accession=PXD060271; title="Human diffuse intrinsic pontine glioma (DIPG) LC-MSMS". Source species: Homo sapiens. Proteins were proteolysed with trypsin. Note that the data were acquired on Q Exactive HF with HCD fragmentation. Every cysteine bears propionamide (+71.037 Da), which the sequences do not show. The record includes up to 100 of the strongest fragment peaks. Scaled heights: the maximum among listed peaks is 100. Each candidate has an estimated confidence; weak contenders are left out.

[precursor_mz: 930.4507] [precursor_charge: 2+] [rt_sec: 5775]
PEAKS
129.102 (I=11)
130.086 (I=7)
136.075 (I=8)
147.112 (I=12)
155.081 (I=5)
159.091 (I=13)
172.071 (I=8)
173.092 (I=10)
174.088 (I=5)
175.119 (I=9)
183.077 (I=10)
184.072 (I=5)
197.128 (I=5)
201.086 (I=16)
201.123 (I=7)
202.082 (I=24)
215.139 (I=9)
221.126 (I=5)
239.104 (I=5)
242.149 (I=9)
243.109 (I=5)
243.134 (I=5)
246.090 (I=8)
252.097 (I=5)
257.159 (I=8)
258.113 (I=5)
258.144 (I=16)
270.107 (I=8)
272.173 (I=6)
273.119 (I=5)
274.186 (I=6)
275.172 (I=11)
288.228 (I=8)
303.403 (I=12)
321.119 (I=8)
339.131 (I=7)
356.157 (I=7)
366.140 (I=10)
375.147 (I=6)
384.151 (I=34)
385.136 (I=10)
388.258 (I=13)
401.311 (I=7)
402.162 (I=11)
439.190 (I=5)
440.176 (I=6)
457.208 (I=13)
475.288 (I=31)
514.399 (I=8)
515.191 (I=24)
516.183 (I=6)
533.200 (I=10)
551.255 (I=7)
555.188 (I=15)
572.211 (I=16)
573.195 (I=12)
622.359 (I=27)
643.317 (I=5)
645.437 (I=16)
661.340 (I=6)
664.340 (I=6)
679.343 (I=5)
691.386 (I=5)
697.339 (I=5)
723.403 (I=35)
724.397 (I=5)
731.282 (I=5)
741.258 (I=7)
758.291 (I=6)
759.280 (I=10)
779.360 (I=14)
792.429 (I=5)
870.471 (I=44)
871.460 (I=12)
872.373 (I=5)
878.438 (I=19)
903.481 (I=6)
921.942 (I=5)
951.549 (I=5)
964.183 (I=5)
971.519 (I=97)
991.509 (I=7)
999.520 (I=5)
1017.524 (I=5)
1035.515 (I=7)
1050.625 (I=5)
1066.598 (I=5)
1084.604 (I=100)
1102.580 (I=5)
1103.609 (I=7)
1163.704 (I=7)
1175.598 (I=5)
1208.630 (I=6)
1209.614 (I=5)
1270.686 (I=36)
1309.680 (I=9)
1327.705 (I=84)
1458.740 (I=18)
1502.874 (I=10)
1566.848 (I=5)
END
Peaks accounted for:
147.112	y1 +K
275.172	y2 +Q
388.258	y3 +L
475.288	y4 +S
622.359	y5 +F
723.403	y6 +T
870.471	y7 +F
971.519	y8 +T
1084.604	y9 +L
1270.686	y10 +W
1327.705	y11 +G
1458.740	y12 +M
201.086	b2 +EA
402.162	b4 +SN
533.200	b5 +M
129.102	y1-H2O
130.086	y1-NH3
257.159	y2-H2O
258.144	y2-NH3
1066.598	y9-H2O
1309.680	y11-H2O
183.077	b2-H2O
270.107	b3-H2O
384.151	b4-H2O
385.136	b4-NH3
515.191	b5-H2O
572.211	b6-H2O
573.195	b6-NH3
758.291	b7-H2O
759.280	b7-NH3
173.092	a2
921.942	prec-NH3++
174.088	internal-SN-CO
184.072	internal-SN-H2O
197.128	internal-LT-H2O
201.123	internal-SL
202.082	internal-SN
215.139	internal-LT
242.149	internal-LQ
246.090	internal-NM
273.119	internal-ASN
375.147	internal-MGW
159.091	imm. W
Match: EASNMGWLTFTFSLQK - 0.99
PTMs: none; Formula: C85H126N20O25S; Calculated monoisotopic mass: 1858.8924 Da; Backbone bonds with an ion: 13 of 15; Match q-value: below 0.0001; Protein's organism: Homo sapiens; Precursor neutral mass: 1858.887 Da